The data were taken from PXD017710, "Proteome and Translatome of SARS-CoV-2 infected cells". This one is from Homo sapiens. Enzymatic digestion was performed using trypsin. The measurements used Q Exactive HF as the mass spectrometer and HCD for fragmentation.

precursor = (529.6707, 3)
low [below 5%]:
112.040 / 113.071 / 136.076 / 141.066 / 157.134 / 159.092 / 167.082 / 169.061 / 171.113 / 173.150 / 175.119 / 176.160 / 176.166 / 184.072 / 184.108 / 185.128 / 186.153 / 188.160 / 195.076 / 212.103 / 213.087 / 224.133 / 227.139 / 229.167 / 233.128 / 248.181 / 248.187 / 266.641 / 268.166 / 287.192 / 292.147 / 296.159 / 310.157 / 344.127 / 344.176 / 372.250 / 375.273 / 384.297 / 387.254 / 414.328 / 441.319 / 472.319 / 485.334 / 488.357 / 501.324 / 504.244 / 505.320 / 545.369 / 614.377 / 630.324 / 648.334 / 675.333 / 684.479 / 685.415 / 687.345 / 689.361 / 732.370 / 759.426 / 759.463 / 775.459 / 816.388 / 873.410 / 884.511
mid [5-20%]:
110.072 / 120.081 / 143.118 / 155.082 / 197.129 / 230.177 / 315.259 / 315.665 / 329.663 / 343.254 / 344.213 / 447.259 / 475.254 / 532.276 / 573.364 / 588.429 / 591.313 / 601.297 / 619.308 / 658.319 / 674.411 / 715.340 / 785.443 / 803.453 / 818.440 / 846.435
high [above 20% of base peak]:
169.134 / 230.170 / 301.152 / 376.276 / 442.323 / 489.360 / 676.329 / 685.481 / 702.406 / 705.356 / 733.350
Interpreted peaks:
230.170 cleaved tag
315.259 a1
343.254 b1
376.276 y1
414.328 a2
442.323 b2
489.360 y2
545.369 a3
573.364 b3
588.429 y3
674.411 a4
685.481 y4
702.406 b4
775.459 a5
785.443 b5-18
803.453 b5
884.511 b6-18
Match: (tmt)-IVMETVPVLK(tmt)
Match confidence: 0.99
Elemental formula: C68[13C]8H133N13[15N]2O18S | Share of listed intensity explained: 36% | Backbone bonds with an ion: 9 of 9 | Organism: Homo sapiens | Measured neutral mass: 1585.990 Da | Order not fixed by the main ion series: none